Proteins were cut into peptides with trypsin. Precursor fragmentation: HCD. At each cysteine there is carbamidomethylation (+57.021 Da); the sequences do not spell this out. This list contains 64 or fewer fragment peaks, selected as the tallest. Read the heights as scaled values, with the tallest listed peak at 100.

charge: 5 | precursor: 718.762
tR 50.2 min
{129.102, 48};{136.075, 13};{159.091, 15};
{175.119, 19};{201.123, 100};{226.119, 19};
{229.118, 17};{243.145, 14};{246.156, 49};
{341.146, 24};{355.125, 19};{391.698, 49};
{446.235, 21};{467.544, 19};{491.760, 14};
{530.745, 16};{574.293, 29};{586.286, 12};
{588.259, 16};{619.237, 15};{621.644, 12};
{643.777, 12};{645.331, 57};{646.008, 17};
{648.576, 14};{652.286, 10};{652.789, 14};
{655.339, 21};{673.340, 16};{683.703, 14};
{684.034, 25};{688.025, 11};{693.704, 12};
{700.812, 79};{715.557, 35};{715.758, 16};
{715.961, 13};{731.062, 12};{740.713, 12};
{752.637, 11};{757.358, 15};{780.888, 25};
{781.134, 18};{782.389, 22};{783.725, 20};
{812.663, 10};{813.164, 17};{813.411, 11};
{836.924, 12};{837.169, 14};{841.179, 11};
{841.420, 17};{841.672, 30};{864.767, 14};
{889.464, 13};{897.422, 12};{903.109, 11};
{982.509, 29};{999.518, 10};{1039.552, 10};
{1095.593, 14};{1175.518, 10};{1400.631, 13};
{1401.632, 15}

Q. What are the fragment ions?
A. 136.075 immonium Y, 159.091 immonium W, 175.119 y1, 201.123 a2, 226.119 internal PQ, 229.118 b2, 243.145 internal NK, 246.156 y2, 341.146 internal PQD, 391.698 y7++, 446.235 y4, 467.544 y12+++, 530.745 y9++, 574.293 y5, 586.286 b5, 588.259 y10++, 619.237 internal PQDYD, 643.777 y11-NH3++, 645.331 y6, 652.286 y11++, 652.789 y11++ M+1, 655.339 b16+++, 700.812 y12++, 757.358 y13++, 782.389 y7, 889.464 b15++, 897.422 y8, 982.509 b16++, 999.518 b9, 1095.593 b18++, 1175.518 y10, 1400.631 y12, 1401.632 y12 M+1

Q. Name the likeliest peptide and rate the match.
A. DLNKDGKLDKDEIRHWILPQDYDHAQAEAR (99%)